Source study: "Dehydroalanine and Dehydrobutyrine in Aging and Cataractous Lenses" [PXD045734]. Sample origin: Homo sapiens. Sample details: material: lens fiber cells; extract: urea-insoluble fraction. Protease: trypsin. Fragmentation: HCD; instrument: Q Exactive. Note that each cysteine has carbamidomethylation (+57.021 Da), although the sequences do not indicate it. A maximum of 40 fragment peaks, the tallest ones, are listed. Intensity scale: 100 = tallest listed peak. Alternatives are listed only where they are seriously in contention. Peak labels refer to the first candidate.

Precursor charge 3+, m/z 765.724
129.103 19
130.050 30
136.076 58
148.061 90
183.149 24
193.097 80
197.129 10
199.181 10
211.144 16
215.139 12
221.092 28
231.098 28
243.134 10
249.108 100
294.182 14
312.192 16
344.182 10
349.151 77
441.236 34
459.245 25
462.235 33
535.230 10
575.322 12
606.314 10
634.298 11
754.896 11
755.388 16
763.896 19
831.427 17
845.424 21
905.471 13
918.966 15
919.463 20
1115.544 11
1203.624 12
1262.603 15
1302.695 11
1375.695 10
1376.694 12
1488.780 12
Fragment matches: 148.06 = y1; 249.11 = y2; 459.25 = y4; 606.31 = y5; 221.09 = b2; 349.15 = b3; 462.24 = b4; 575.32 = b5; 1203.62 = b10; 1302.70 = b11; 763.90 = b13^2+; 845.42 = b14^2+; 918.97 = b15^2+; 130.05 = y1-H2O; 231.10 = y2-H2O; 344.18 = y3-H2O; 441.24 = y4-H2O; 754.90 = b13-H2O^2+; 755.39 = b13-NH3^2+; 193.10 = a2; 183.15 = internal PL-CO; 197.13 = internal LT-H2O; 211.14 = internal PL; 215.14 = internal LT; 243.13 = internal LE; 294.18 = internal PLT-H2O; 312.19 = internal PLT; 535.23 = internal SHYF; 136.08 = immonium Y; 919.46 = b15^2+ isotope
Sequence: GYQLLEEEKIVSHYFPLTE
Match confidence: high
Modifications: none | Explained intensity: 87% | Protein's organism: Homo sapiens | Observed mass: 2294.150 Da | Cleavage: one end was not made by the enzyme